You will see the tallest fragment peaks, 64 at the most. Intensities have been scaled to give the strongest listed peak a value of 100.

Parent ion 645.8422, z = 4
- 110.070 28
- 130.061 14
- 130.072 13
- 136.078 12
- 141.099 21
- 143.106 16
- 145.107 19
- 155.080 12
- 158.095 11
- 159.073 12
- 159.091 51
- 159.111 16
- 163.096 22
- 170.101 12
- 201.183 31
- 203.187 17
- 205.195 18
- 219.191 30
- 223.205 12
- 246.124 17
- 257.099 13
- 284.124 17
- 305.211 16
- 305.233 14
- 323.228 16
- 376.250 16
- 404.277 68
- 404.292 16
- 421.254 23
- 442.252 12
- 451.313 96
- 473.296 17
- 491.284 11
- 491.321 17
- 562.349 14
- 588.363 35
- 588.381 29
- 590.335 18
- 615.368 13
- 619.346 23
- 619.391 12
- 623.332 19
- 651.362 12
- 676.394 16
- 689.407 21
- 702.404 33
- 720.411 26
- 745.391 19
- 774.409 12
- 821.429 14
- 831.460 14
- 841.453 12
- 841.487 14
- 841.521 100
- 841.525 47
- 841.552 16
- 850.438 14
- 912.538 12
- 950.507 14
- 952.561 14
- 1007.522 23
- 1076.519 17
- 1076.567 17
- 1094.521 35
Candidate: [iTRAQ8plex]-VSQTETGSWSAETAPGVHK[iTRAQ8plex] (good)
Mods: an iTRAQ 8-plex tag on the N-terminus and an iTRAQ 8-plex tag on K19 | Elemental formula: C98[13C]14H178N30[15N]2O37 | Theoretical neutral mass: 2579.3441 Da | Bond coverage: 9 of 18 | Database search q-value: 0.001 | Taxon: Felis catus | Neutral mass: 2579.340 Da | Order not fixed by the main ion series: Q3-T4, E5-T6, S8-T13, P15-V17
Annotation:
110.070,imm H
159.091,imm W
305.211,tag ion
404.277,b1
421.254,y5^2
451.313,y1
473.296,b2-H2O
491.321,b2
588.381,y2
702.404,b4-H2O
720.411,b4
831.460,b5-H2O
841.521,y5
912.538,y6
950.507,b6
1007.522,b7
1076.567,b8-H2O

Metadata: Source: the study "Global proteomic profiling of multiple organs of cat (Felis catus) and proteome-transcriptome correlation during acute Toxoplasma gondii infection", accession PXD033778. The sample originates from Felis catus. Experimental condition: time: 7 days post-infection. Proteins were subjected to digestion with trypsin. The instrument in this experiment was TripleTOF 5600.